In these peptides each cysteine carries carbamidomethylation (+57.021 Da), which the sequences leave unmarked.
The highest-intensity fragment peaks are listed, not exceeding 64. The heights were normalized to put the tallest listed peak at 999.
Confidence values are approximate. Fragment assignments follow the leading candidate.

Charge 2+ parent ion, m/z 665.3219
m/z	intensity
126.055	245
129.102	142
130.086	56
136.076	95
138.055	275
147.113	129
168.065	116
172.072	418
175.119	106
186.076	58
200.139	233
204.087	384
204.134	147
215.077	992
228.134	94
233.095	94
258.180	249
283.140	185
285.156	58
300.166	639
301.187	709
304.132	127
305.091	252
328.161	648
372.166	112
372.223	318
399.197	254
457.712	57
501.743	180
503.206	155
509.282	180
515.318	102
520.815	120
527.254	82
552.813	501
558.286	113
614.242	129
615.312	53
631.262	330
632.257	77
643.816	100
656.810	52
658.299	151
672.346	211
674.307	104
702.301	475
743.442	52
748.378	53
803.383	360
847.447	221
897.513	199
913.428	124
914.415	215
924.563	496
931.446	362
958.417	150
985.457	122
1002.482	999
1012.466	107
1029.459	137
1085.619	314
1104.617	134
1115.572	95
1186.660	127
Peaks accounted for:
y1 147.113
y2 204.134
y3 301.187
y4 372.223
y5 509.282
y6 672.346
y7 803.383
y8 931.446
y9 1002.482
y9^2 501.743
y10 1115.572
y10^2 558.286
y11^2 615.312
b2 215.077
b3 328.161
b4 399.197
b5 527.254
b6 658.299
b8 958.417
b9 1029.459
y1-18 129.102
y1-17 130.086
y8-17 914.415
y8-17^2 457.712
y9-17 985.457
a3 300.166
parent-17^2 656.810
NI-28 internal 200.139
NI internal 228.134
YHA internal 372.166
MYHA internal 503.206
imm Y 136.076
Putative peptide: (+43.01)-GNIAQMYHAPGK, 0.99
PTMs: carbamylation on the N-terminus | Precursor error: -0.2 ppm | Intensity explained: 57% | Backbone bonds with an ion: 11 of 11 | Precursor neutral mass: 1328.629 Da

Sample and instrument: organism=Homo sapiens. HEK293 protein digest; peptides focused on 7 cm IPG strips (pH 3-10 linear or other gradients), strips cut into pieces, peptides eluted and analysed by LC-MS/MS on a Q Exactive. Sample conditions: run type: fraction series; strain: HEK293; material: cells; fraction: 18. The peptides result from digestion with trypsin. The data were collected using HCD fragmentation.